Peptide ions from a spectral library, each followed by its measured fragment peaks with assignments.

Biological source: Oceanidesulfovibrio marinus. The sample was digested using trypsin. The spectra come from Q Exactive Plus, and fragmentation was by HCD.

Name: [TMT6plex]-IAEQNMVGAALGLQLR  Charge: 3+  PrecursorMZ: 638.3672
101.071 (I=9) (immonium Q)
102.055 (I=7) (immonium E)
104.053 (I=64) (immonium M)
110.071 (I=8)
120.081 (I=50)
133.043 (I=11)
133.061 (I=7)
136.076 (I=35)
166.086 (I=7)
175.119 (I=31) (y1)
183.149 (I=7)
200.102 (I=7) (internal-GAA)
211.144 (I=7)
226.082 (I=9)
230.170 (I=19) (cleaved tag)
241.118 (I=6)
244.092 (I=10)
248.180 (I=6)
276.135 (I=7)
288.202 (I=7) (y2)
299.171 (I=7) (internal-GLQ)
336.199 (I=13)
337.113 (I=6)
343.254 (I=10) (b1)
376.275 (I=38)
393.220 (I=43)
414.291 (I=19) (b2)
416.261 (I=7) (y3)
425.222 (I=28)
458.741 (I=35)
460.741 (I=27)
469.254 (I=7)
489.359 (I=25)
508.276 (I=12)
523.310 (I=11)
529.344 (I=10) (y4)
536.786 (I=17)
543.333 (I=22) (b3)
545.302 (I=6)
574.339 (I=68)
586.366 (I=64) (y5)
595.327 (I=8)
602.443 (I=10)
604.335 (I=7)
609.358 (I=9)
671.391 (I=32) (b4)
673.344 (I=7)
675.261 (I=8)
699.450 (I=33) (y6)
736.354 (I=22)
755.440 (I=43)
756.428 (I=15)
770.487 (I=19) (y7)
785.434 (I=100) (b5)
813.458 (I=9)
841.524 (I=10) (y8)
849.438 (I=7)
869.512 (I=7)
898.546 (I=92) (y9)
908.494 (I=7)
916.475 (I=37) (b6)
997.615 (I=24) (y10)
1062.543 (I=7)
1112.597 (I=9)
Est. probability: 99%

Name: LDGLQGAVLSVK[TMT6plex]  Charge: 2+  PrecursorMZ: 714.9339
101.071 (I=9) (immonium Q)
102.055 (I=7)
110.072 (I=14)
120.081 (I=18)
136.075 (I=24)
143.118 (I=6)
170.081 (I=7)
171.113 (I=9)
175.119 (I=12)
198.076 (I=10)
228.134 (I=7) (internal-GAV)
229.118 (I=11) (b2)
230.170 (I=42) (cleaved tag)
242.149 (I=6)
248.181 (I=12)
263.069 (I=6)
267.100 (I=17)
286.139 (I=42) (b3)
299.170 (I=7) (internal-GLQ)
331.180 (I=7)
332.123 (I=6)
339.164 (I=6)
345.177 (I=10)
353.218 (I=11)
371.228 (I=14) (a4)
376.275 (I=100) (y1)
399.222 (I=7) (b4)
401.719 (I=32)
414.197 (I=8) (internal-DGLQ)
416.230 (I=8)
433.296 (I=9)
437.238 (I=15)
447.312 (I=43)
473.328 (I=31)
475.343 (I=21) (y2)
504.334 (I=11)
506.822 (I=6) (y8-H2O^2)
528.301 (I=10)
548.360 (I=36)
562.375 (I=52) (y3)
576.263 (I=22)
615.365 (I=13)
634.338 (I=12)
644.399 (I=6)
645.377 (I=6)
661.352 (I=7)
663.387 (I=32)
675.459 (I=59) (y4)
686.446 (I=6)
689.348 (I=51)
746.421 (I=9)
774.527 (I=31) (y5)
802.432 (I=38)
810.423 (I=7)
833.457 (I=7)
845.565 (I=9) (y6)
873.469 (I=67)
897.456 (I=5)
902.586 (I=41) (y7)
986.555 (I=16)
1030.646 (I=12) (y8)
1043.581 (I=5)
1091.552 (I=13)
1155.550 (I=9)
Est. probability: 99%

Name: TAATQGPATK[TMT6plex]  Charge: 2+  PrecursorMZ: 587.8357
101.071 (I=11) (immonium Q)
110.072 (I=8)
119.082 (I=5)
145.097 (I=19) (a2)
155.081 (I=7) (b2-H2O)
173.092 (I=51) (b2)
175.119 (I=11)
183.113 (I=4)
195.076 (I=3)
199.107 (I=3)
201.123 (I=4)
212.103 (I=8) (internal-TQ-H2O)
220.535 (I=7)
226.119 (I=6) (b3-H2O)
229.118 (I=6)
230.113 (I=17) (internal-TQ)
230.170 (I=19) (cleaved tag)
243.665 (I=3)
244.129 (I=27) (b3)
244.155 (I=4)
248.180 (I=24)
266.112 (I=4)
269.124 (I=3) (internal-TQG-H2O)
283.139 (I=8) (internal-QGP)
287.134 (I=5) (internal-TQG)
301.151 (I=6) (internal-ATQ)
309.155 (I=4)
323.210 (I=12)
327.166 (I=16) (b4-H2O)
341.145 (I=3)
344.193 (I=4)
345.176 (I=13) (b4)
351.720 (I=6) (y5^2)
358.171 (I=4) (internal-ATQG)
362.202 (I=3)
376.275 (I=52) (y1)
381.213 (I=4)
384.186 (I=5) (internal-TQGP)
398.230 (I=5)
406.744 (I=11) (y6-H2O^2)
409.206 (I=5)
415.750 (I=4) (y6^2)
420.187 (I=5)
437.214 (I=4)
438.198 (I=3)
455.224 (I=8) (b5-H2O)
473.235 (I=3) (b5)
477.323 (I=24) (y2)
487.308 (I=7)
492.785 (I=4) (y8-H2O^2)
504.334 (I=13)
512.246 (I=7) (b6-H2O)
530.255 (I=3) (b6)
548.359 (I=8) (y3)
555.791 (I=8)
556.322 (I=24)
575.370 (I=8)
645.413 (I=71) (y4)
662.404 (I=5)
701.432 (I=4)
702.434 (I=100) (y5)
813.467 (I=13) (y6-NH3)
830.492 (I=14) (y6)
931.539 (I=4) (y7)
Est. probability: 99%

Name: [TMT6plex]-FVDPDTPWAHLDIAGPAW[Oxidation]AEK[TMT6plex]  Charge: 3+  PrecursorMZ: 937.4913
104.168 (I=13)
104.172 (I=8)
110.071 (I=61) (immonium H)
120.081 (I=9) (immonium F)
136.075 (I=6)
175.119 (I=8)
183.149 (I=9)
230.170 (I=54) (cleaved tag)
248.180 (I=7)
251.150 (I=8) (internal-HL)
256.143 (I=7) (internal-PW-CO)
284.139 (I=7) (internal-PW)
355.175 (I=9) (internal-PWA)
366.176 (I=12) (internal-HLD)
376.275 (I=55) (y1)
377.238 (I=24) (b1)
416.248 (I=26)
473.327 (I=9)
476.306 (I=12) (b2)
490.322 (I=24)
492.254 (I=7)
505.317 (I=15) (y2)
529.333 (I=37)
550.297 (I=7)
561.358 (I=31)
576.356 (I=17) (y3)
583.261 (I=12)
591.333 (I=100) (b3)
642.416 (I=38)
684.349 (I=12)
698.347 (I=47) (b10^2)
747.440 (I=22)
754.889 (I=19) (b11^2)
756.459 (I=13)
757.446 (I=8)
760.418 (I=77) (y4-H2O)
776.917 (I=11) (y12^2)
803.411 (I=42) (b5)
812.402 (I=87) (b12^2)
818.474 (I=25)
854.948 (I=12)
868.944 (I=24) (b13^2)
873.438 (I=7)
886.451 (I=13) (b6-H2O)
897.511 (I=21)
904.461 (I=56) (b6)
910.487 (I=10)
919.515 (I=6)
920.510 (I=8)
932.150 (I=6)
932.972 (I=15) (b15^2)
946.517 (I=28) (y6)
987.538 (I=7)
1003.538 (I=56) (y7)
1005.024 (I=8)
1017.020 (I=12) (b17^2)
1033.472 (I=8)
1074.576 (I=37) (y8)
1110.568 (I=8) (y18^2)
1187.636 (I=10)
1217.597 (I=7)
1258.628 (I=32) (b9)
1302.683 (I=19) (y10)
1415.763 (I=10) (y11)
Est. probability: 90%